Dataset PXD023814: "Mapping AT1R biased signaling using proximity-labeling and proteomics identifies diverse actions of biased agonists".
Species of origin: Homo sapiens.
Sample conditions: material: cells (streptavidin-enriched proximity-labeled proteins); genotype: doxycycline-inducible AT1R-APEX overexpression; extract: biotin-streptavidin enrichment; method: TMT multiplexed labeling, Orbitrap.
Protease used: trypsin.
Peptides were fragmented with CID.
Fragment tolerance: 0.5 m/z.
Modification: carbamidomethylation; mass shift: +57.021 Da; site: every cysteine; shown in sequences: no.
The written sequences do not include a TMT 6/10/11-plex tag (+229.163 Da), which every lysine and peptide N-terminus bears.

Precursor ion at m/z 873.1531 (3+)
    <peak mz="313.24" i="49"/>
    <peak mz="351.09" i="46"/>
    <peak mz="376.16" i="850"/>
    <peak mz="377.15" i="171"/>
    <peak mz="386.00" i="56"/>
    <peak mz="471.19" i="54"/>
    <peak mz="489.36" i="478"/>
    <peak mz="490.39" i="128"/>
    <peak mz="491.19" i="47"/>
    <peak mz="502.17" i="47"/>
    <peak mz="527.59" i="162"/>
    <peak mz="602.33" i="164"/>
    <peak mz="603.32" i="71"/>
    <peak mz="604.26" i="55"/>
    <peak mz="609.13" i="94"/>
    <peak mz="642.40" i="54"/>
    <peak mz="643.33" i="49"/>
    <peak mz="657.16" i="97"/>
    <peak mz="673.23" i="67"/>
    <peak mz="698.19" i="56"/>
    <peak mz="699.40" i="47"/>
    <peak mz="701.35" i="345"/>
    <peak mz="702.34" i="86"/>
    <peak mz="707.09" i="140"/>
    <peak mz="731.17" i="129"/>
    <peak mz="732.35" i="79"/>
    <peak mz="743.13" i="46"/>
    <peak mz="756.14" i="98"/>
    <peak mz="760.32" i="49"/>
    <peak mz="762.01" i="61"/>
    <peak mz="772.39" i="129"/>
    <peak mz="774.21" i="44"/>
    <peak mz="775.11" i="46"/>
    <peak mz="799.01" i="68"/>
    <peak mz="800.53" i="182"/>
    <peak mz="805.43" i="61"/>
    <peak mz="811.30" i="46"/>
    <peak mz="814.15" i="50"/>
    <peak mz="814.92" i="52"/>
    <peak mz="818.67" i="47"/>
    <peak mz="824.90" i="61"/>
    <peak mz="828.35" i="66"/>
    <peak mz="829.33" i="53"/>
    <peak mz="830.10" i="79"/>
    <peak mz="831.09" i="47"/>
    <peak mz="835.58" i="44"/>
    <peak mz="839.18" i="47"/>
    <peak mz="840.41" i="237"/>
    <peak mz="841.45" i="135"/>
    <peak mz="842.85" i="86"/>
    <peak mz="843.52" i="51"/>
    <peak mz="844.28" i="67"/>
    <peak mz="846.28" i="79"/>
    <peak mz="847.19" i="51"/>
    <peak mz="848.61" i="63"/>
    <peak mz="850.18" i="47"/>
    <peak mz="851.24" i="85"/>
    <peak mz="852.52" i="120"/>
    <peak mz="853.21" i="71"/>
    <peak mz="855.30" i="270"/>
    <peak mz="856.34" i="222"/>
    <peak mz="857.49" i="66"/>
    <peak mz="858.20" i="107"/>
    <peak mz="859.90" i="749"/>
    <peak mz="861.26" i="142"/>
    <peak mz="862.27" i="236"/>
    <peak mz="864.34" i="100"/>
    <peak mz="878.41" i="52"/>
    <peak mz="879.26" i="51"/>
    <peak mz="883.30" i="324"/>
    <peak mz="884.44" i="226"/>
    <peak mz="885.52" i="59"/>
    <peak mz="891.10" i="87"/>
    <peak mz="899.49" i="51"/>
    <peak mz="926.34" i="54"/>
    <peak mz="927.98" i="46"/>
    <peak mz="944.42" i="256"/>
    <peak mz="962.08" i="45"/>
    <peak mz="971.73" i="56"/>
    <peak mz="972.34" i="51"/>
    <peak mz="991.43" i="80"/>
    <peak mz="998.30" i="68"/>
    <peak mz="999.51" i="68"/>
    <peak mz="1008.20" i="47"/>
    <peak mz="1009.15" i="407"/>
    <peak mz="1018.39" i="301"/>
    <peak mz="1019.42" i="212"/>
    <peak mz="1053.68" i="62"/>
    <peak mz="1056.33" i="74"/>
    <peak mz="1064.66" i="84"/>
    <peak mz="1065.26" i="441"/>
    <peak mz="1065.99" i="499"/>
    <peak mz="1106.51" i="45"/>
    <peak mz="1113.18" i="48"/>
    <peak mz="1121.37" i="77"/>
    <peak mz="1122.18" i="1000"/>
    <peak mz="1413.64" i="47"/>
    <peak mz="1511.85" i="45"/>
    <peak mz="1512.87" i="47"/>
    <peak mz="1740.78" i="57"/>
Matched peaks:
- 376.16: y1
- 489.36: y2
- 602.33: y3
- 878.41: y5
- 991.43: y6
- 1106.51: y7
- 800.53: y12++
- 858.20: y13++
- 701.35: b5
- 1018.39: b8
- 642.40: b11++
- 707.09: b12++
- 756.14: b13++
- 944.42: b16++
- 1065.26: b18++
- 861.26: b15-H2O++
- 999.51: b17-H2O++
- 377.15: y1 isotope
- 490.39: y2 isotope
- 702.34: b5 isotope
- 1019.42: b8 isotope
Proposed peptide: ALLSSSDDPPAEVDIFELLK
Reliability: 99%
Modifications: only the fixed ones
Formula: C113[13C]8H195N23[15N]2O38
Calculated mass: 2616.4304 Da
Share of listed intensity explained: 34%
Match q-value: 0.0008
From protein: TBC1 domain family member 9B (TBC1D9B, Q66K14)
Observed mass: 2616.437 Da
Order not fixed by the main ion series: A1-S5, S6-D7, P9-A11